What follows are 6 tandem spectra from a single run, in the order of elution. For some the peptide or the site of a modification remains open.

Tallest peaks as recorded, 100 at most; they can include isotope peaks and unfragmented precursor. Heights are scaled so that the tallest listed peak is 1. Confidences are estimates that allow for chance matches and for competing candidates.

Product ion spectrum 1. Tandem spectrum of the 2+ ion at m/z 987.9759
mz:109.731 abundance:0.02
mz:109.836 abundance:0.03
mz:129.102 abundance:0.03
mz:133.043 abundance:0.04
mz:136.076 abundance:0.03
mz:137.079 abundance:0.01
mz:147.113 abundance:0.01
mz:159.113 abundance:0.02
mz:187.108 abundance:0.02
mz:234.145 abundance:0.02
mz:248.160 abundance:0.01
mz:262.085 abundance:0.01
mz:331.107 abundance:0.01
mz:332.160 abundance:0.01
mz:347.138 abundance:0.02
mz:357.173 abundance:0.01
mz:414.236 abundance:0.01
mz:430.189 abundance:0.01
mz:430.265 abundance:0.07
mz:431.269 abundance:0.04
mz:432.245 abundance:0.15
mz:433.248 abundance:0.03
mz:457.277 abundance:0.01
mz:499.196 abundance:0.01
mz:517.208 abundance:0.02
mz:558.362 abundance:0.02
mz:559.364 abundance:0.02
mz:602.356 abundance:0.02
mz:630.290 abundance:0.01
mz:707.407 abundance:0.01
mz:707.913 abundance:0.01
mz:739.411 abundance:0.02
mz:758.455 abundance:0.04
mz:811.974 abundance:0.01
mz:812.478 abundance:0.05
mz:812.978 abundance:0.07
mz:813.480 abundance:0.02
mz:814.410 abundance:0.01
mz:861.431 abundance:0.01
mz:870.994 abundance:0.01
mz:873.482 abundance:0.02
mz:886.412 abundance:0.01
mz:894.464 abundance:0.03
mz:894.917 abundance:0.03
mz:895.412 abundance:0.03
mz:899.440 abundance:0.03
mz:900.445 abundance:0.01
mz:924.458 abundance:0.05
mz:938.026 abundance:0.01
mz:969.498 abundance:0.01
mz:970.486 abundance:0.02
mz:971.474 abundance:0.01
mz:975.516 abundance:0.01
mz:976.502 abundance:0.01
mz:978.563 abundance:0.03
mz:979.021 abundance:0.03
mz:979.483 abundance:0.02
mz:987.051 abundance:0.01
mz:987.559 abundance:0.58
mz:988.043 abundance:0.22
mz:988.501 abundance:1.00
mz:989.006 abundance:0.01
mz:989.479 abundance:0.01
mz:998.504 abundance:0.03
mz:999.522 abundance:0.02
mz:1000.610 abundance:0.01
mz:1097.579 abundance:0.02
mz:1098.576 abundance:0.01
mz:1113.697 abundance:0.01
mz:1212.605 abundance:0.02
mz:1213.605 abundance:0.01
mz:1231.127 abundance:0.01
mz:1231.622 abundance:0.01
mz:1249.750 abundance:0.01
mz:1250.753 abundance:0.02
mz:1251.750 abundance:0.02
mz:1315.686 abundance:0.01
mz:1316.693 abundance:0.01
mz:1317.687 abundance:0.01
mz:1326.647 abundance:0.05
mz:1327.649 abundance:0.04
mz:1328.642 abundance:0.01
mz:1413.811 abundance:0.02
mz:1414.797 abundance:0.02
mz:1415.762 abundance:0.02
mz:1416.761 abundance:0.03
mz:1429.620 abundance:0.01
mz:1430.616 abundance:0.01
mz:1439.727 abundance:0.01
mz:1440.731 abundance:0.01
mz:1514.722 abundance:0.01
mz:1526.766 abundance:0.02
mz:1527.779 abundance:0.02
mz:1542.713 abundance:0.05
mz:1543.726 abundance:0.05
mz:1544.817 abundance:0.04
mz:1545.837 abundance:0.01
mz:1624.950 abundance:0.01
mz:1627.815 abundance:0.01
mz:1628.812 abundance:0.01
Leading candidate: SVC[Carbamidomethyl]TSINDVVC[Carbamidomethyl]HGIPSTK with an M+1 precursor - 0.99
Formula: C81H136N24O29S2
Theoretical neutral mass: 1972.9346 Da
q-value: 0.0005
Peak annotations: [(129.10, "y1-18"), (133.04, "immonium C(cam)"), (147.11, "y1"), (159.11, "a2"), (187.11, "b2"), (248.16, "y2"), (347.14, "b3"), (414.24, "y4-18"), (432.25, "y4"), (433.25, "y4 iso1"), (517.21, "b5-18"), (602.36, "y6"), (630.29, "b6-18"), (739.41, "y7"), (814.41, "y15^2"), (899.44, "y8"), (900.45, "y8 iso1"), (998.50, "y9"), (1097.58, "y10"), (1098.58, "y10 iso1"), (1212.61, "y11"), (1213.61, "y11 iso1"), (1326.65, "y12"), (1327.65, "y12 iso1"), (1328.64, "y12 iso2"), (1429.62, "b13"), (1430.62, "b13 iso1"), (1439.73, "y13"), (1440.73, "y13 iso1"), (1526.77, "y14"), (1527.78, "y14 iso1"), (1542.71, "b14"), (1543.73, "b14 iso1"), (1627.82, "y15"), (1628.81, "y15 iso1")]

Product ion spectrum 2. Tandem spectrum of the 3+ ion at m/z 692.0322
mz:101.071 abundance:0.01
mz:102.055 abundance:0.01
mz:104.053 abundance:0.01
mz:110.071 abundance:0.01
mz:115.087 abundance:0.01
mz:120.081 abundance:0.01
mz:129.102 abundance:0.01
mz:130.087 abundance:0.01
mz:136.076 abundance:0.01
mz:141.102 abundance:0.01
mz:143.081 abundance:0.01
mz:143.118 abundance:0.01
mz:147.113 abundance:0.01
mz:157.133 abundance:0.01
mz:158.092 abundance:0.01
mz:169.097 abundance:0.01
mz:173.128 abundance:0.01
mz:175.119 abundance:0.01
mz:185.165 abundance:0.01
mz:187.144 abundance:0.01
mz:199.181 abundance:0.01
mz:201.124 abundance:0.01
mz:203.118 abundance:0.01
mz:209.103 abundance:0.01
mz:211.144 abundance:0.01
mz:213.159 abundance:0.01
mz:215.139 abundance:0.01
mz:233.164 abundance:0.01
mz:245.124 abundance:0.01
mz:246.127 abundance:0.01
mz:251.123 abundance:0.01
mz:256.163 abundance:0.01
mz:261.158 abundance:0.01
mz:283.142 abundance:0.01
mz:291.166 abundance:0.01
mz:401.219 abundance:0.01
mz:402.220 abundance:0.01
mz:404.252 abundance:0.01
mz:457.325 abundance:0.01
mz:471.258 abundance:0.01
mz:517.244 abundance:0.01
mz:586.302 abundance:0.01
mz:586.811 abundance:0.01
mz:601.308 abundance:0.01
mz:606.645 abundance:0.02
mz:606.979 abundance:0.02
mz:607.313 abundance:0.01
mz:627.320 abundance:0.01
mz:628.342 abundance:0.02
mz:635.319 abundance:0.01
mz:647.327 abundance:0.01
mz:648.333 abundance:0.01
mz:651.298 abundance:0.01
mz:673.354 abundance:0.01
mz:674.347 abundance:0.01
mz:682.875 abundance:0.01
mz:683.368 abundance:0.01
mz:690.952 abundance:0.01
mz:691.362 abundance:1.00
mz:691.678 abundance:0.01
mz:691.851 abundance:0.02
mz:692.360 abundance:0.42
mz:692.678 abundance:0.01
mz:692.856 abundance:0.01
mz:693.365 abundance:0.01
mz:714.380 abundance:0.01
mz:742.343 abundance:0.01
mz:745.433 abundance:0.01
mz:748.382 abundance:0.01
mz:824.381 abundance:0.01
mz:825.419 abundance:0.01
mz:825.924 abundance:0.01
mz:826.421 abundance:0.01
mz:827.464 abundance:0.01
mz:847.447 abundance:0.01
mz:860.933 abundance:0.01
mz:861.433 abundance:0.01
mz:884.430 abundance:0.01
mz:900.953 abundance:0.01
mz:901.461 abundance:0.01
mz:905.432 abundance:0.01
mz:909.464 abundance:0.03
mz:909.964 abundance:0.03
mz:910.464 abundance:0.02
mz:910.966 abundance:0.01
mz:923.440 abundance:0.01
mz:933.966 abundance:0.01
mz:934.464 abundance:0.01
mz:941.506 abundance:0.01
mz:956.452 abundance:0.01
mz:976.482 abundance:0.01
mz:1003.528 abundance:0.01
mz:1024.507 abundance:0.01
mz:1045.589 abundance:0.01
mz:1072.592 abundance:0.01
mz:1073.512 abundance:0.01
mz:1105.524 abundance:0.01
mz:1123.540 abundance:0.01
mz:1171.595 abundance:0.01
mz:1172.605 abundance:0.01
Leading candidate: AALPANINHPEAEPMIIGSK with an M+1 precursor - 0.99
Formula: C91H149N25O28S
Theoretical neutral mass: 2072.0725 Da
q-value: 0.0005
Peak annotations: [(102.06, "immonium E"), (104.05, "immonium M"), (110.07, "immonium H"), (115.09, "a2"), (129.10, "y1-18"), (130.09, "y1-17"), (143.08, "b2"), (147.11, "y1"), (256.16, "b3"), (283.14, "int PAN"), (291.17, "y3"), (404.25, "y4"), (586.30, "y11^2"), (606.65, "y17^3"), (606.98, "y17^3 iso1"), (607.31, "y17^3 iso2"), (647.33, "int PANINH"), (648.33, "int PANINH iso1"), (745.43, "y7"), (825.42, "y15^2"), (825.92, "y15^2 iso1"), (826.42, "y15^2 iso2"), (860.93, "y16^2"), (861.43, "y16^2 iso1"), (900.95, "y17-17^2"), (901.46, "y17-17^2 iso1"), (909.46, "y17^2"), (909.96, "y17^2 iso1"), (910.46, "y17^2 iso2"), (910.97, "y17^2 iso3"), (1171.60, "y11"), (1172.61, "y11 iso1")]

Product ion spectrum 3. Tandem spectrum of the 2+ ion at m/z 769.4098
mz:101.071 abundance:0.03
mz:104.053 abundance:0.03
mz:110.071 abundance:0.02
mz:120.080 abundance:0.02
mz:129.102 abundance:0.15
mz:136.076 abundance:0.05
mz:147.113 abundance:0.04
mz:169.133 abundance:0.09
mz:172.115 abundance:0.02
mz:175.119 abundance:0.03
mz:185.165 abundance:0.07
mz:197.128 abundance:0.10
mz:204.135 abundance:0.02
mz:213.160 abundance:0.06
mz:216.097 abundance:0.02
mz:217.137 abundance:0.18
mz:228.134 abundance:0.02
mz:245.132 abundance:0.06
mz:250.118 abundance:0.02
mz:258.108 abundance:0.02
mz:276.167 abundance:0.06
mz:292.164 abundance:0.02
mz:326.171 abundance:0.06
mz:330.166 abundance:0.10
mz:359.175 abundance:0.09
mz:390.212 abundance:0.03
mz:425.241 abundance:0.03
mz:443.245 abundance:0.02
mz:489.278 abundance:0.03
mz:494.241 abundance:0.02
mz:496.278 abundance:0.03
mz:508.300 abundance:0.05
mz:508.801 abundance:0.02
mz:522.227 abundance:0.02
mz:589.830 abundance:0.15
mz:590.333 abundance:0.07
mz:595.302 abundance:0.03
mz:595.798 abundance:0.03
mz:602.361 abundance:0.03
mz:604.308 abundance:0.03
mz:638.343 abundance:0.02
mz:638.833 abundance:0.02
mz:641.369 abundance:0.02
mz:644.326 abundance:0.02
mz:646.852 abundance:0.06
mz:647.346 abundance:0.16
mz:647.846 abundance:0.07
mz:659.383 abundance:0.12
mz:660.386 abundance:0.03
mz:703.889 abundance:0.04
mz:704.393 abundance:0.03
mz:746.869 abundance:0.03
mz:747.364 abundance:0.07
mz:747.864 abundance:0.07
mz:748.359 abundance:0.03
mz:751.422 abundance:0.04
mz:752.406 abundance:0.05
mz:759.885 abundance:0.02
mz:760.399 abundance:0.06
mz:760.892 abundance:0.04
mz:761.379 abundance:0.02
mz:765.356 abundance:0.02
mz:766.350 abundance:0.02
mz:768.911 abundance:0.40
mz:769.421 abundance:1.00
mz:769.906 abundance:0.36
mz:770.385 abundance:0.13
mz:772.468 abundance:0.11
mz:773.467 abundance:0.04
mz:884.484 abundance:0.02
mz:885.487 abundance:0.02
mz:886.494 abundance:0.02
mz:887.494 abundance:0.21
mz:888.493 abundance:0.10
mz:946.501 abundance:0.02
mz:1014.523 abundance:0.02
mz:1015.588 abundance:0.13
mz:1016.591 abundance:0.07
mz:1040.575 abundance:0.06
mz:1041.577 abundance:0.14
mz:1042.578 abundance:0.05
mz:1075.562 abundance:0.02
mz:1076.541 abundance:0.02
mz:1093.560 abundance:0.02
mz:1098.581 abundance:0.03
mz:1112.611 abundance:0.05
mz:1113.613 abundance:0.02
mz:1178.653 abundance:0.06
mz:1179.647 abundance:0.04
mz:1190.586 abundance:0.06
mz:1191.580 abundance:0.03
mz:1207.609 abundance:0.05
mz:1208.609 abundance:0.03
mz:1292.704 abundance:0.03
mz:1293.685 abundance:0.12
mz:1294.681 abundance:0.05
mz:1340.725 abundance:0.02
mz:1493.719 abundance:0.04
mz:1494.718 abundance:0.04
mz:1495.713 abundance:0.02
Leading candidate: MIN[Deamidated]YKDLGLVNTR - 0.75; MINYKDLGLVNTR with an M+1 precursor - 0.25
Peak annotations, taking the likeliest candidate: [(104.05, "immonium M"), (136.08, "immonium Y"), (175.12, "y1"), (185.17, "int LV-28"), (213.16, "int LV"), (216.10, "int NT"), (217.14, "a2"), (245.13, "b2"), (276.17, "y2"), (292.16, "int YK"), (390.21, "y3"), (489.28, "y4"), (508.30, "y9^2"), (508.80, "y9^2 iso1"), (589.83, "y10^2"), (590.33, "y10^2 iso1"), (602.36, "y5"), (638.34, "y11-18^2"), (638.83, "y11-17^2"), (641.37, "y6-18"), (647.35, "y11^2"), (647.85, "y11^2 iso1"), (659.38, "y6"), (660.39, "y6 iso1"), (703.89, "y12^2"), (704.39, "y12^2 iso1"), (760.40, "precursor-18^2"), (766.35, "b6"), (772.47, "y7"), (773.47, "y7 iso1"), (887.49, "y8"), (888.49, "y8 iso1"), (1015.59, "y9"), (1016.59, "y9 iso1"), (1178.65, "y10"), (1179.65, "y10 iso1"), (1293.69, "y11"), (1294.68, "y11 iso1")]

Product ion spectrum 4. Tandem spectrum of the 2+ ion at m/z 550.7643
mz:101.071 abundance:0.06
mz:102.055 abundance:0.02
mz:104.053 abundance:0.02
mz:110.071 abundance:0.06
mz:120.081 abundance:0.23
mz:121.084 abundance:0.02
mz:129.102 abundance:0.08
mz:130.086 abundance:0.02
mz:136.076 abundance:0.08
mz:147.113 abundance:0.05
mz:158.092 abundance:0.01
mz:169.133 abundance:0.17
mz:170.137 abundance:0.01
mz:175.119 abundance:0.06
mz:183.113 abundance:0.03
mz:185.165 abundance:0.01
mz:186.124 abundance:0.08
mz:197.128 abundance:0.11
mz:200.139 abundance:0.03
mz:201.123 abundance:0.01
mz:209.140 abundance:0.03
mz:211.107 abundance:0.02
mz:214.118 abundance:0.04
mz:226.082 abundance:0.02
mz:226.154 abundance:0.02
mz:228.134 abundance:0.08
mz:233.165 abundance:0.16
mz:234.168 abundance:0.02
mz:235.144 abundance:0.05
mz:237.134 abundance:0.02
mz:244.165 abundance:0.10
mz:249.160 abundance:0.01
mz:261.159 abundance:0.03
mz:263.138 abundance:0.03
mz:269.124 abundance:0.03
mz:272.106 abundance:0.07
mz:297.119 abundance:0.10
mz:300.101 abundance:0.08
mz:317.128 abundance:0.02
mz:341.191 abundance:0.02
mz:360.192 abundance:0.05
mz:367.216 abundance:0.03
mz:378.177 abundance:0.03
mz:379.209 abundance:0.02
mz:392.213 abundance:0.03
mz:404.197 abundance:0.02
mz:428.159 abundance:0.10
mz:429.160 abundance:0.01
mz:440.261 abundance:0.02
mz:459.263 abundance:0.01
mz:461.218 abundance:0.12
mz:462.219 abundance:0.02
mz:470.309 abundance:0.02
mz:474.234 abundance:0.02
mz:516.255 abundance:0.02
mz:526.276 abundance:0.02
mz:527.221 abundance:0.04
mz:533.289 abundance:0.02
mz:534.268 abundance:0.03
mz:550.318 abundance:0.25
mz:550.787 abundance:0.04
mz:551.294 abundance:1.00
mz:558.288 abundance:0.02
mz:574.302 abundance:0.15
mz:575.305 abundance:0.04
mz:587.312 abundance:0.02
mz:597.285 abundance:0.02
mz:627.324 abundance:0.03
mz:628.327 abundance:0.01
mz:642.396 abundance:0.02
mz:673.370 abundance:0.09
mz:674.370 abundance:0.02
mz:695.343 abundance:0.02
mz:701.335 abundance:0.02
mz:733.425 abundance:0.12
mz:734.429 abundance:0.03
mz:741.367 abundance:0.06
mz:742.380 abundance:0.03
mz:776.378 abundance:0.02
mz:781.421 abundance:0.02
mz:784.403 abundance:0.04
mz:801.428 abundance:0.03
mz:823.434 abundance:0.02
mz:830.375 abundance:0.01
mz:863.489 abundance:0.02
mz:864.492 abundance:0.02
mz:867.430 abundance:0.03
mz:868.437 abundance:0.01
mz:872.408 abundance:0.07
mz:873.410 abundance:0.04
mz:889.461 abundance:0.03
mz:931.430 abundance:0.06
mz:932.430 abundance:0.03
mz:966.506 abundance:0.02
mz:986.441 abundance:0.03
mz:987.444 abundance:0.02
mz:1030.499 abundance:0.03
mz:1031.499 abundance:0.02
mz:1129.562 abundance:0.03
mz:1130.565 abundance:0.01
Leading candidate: C[Pyro-carbamidomethyl]GVQVIGC[Carbamidomethyl]PK - 0.70
Peak annotations: [(101.07, "immonium Q"), (129.10, "y1-18"), (130.09, "y1-17"), (147.11, "y1"), (226.15, "y2-18"), (244.17, "y2"), (272.11, "a3"), (300.10, "b3"), (404.20, "y3"), (428.16, "b4"), (429.16, "b4 iso1"), (461.22, "y4"), (462.22, "y4 iso1"), (574.30, "y5"), (575.31, "y5 iso1"), (673.37, "y6"), (674.37, "y6 iso1"), (784.40, "y7-17"), (801.43, "y7")]

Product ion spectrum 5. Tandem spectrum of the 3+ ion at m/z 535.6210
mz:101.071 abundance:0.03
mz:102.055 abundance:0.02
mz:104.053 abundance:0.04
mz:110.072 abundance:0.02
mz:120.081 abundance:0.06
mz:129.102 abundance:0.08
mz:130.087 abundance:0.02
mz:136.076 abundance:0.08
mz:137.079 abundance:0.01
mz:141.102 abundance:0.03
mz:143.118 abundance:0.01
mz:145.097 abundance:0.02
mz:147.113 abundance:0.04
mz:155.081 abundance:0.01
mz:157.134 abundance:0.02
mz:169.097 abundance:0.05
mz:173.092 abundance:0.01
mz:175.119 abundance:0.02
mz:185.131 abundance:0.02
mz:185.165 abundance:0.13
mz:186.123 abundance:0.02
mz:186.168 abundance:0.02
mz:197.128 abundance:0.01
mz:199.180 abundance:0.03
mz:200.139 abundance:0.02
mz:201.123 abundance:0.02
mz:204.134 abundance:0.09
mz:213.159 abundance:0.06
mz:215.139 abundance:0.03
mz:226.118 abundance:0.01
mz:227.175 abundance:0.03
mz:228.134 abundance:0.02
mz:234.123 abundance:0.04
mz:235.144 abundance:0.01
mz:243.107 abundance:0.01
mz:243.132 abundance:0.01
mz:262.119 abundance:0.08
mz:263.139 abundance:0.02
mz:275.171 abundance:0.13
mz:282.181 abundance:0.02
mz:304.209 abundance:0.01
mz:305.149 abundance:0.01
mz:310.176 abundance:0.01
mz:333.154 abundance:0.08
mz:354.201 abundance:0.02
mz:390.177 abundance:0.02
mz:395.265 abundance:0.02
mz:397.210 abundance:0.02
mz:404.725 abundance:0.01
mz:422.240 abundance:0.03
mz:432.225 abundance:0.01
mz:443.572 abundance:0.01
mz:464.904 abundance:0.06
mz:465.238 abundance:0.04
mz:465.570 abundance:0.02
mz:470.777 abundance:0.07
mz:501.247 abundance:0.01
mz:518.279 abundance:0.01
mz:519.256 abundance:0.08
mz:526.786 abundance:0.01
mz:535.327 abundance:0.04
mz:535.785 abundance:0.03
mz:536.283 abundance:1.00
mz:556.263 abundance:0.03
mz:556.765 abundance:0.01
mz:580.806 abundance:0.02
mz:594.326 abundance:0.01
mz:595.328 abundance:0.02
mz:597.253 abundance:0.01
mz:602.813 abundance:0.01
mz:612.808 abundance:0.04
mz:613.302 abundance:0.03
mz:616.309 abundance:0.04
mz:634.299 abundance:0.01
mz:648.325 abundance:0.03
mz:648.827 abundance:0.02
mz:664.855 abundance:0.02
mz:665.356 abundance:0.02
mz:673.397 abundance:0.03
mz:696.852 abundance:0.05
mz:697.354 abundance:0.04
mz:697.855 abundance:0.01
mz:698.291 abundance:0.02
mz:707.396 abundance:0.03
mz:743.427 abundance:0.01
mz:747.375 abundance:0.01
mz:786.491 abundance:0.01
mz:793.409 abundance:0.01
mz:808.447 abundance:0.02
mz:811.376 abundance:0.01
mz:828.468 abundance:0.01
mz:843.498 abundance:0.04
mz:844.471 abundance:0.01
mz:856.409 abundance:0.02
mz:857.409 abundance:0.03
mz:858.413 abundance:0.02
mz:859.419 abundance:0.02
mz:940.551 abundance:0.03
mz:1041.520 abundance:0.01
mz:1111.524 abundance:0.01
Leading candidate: VIPALN[Deamidated]GKLTGM[Oxidation]SMR - 0.50; VIPALN[Deamidated]GKLTGMSM[Oxidation]R - 0.45
Peak annotations, taking the likeliest candidate: [(104.05, "immonium M"), (175.12, "y1"), (185.17, "a2"), (186.17, "a2 iso1"), (213.16, "b2"), (464.90, "y13^3"), (465.24, "y13^3 iso1"), (465.57, "y13^3 iso2"), (556.26, "y10^2"), (556.77, "y10^2 iso1"), (580.81, "y11-64^2"), (597.25, "y5"), (612.81, "y11^2"), (634.30, "y6-64"), (648.33, "y12^2"), (648.83, "y12^2 iso1"), (664.86, "y13-64^2"), (665.36, "y13-64^2 iso1"), (696.85, "y13^2"), (697.35, "y13^2 iso1"), (697.86, "y13^2 iso2"), (698.29, "y6"), (811.38, "y7"), (1111.52, "y10")]

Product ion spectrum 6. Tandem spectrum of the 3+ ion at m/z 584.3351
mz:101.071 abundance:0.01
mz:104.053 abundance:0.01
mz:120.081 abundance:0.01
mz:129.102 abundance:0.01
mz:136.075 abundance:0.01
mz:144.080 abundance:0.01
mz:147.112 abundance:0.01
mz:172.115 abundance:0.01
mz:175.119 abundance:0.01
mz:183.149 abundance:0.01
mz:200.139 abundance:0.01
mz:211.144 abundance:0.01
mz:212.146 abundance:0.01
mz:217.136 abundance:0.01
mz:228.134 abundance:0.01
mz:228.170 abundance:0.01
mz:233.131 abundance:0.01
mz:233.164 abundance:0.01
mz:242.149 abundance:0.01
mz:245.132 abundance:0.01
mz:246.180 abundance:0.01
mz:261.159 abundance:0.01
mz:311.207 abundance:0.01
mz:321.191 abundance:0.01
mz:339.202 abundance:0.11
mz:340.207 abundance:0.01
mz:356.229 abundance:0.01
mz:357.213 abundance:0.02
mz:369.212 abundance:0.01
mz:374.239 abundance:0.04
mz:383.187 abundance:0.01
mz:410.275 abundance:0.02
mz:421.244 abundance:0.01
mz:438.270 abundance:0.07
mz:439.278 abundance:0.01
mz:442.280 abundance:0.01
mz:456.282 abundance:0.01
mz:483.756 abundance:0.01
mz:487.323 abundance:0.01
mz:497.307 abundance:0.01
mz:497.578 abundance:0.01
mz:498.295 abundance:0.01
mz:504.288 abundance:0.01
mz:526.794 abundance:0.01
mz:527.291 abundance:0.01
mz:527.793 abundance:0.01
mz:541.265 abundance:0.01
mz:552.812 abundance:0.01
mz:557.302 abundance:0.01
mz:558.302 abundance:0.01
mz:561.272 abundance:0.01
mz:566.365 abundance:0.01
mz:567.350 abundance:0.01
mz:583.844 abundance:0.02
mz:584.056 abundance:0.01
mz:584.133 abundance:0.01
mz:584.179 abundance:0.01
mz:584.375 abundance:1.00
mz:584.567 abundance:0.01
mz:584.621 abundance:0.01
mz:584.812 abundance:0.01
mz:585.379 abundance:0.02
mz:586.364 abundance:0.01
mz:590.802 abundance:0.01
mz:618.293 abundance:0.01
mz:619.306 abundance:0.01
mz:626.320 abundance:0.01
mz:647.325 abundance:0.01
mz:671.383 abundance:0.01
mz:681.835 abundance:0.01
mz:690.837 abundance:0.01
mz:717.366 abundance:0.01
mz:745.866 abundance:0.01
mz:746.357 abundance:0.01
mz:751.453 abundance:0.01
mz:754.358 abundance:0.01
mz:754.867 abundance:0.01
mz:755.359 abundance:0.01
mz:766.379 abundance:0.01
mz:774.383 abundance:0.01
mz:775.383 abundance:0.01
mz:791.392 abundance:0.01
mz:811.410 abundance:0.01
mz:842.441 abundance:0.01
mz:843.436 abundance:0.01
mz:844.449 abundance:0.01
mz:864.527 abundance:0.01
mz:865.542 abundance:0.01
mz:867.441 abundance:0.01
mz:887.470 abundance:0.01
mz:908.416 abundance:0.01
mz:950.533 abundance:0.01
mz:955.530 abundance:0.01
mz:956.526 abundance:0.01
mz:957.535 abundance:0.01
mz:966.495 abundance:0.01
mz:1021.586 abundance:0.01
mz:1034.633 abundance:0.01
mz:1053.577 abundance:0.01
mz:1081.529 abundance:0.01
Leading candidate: VN[Deamidated]GRIPILLGVGGNNTR - 0.40
Peak annotations: [(175.12, "y1"), (561.27, "y5"), (567.35, "b11^2"), (618.29, "y6"), (717.37, "y7"), (774.38, "y8"), (775.38, "y8 iso1"), (864.53, "b8"), (887.47, "y9"), (1034.63, "b10")]

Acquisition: The digest was prepared with trypsin. Instrument: Orbitrap Exploris 480 (fragmentation by HCD).